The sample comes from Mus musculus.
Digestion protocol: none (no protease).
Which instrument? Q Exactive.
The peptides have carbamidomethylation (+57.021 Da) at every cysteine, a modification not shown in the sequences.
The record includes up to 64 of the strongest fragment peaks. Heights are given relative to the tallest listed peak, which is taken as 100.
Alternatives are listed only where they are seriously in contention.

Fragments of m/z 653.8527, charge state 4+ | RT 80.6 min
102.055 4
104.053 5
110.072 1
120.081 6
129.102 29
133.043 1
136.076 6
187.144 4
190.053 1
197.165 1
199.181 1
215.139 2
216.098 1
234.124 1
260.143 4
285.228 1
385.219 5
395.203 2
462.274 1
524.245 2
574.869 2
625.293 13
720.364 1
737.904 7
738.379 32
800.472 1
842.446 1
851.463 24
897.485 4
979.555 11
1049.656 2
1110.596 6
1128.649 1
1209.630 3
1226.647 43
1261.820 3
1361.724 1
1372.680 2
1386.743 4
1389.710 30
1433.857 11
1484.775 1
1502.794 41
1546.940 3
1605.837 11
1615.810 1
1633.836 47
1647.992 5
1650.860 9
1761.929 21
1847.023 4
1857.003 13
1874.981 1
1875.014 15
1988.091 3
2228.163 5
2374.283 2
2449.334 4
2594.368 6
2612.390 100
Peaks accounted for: y(3) = 395.203, y(4) = 524.245, y(5) = 625.293, y(6) = 738.379, y(7) = 851.463, y(8) = 979.555, y(9) = 1110.596, y(11) = 1386.743, y(19) = 2228.163, b(3) = 385.219, b(8) = 897.485, b(11) = 1226.647, b(12) = 1389.710, b(13) = 1502.794, b(14) = 1633.836, b(15) = 1761.929, b(16) = 1875.014, b(17) = 1988.091, b(20) = 2374.283, y(6)-H2O = 720.364, b(11)-NH3 = 1209.630, b(12)-NH3 = 1372.680, b(13)-H2O = 1484.775, b(14)-H2O = 1615.810, b(16)-H2O = 1857.003, a(14) = 1605.837, a(16) = 1847.023, precursor = 2612.390, internal-LT-CO = 187.144, internal-LT = 215.139, internal-MK = 260.143, E immonium = 102.055, M immonium = 104.053, Y immonium = 136.076
Top hit: RLDLAGRDLTDYLMKILTERGY
Estimated confidence: 0.99
Mods: none; Mass error: +1.0 ppm; Share of listed intensity explained: 82%; Observed mass: 2611.382 Da; Residues the ladder does not order: R1-D3, L4-D8, L9-D11, G21-Y22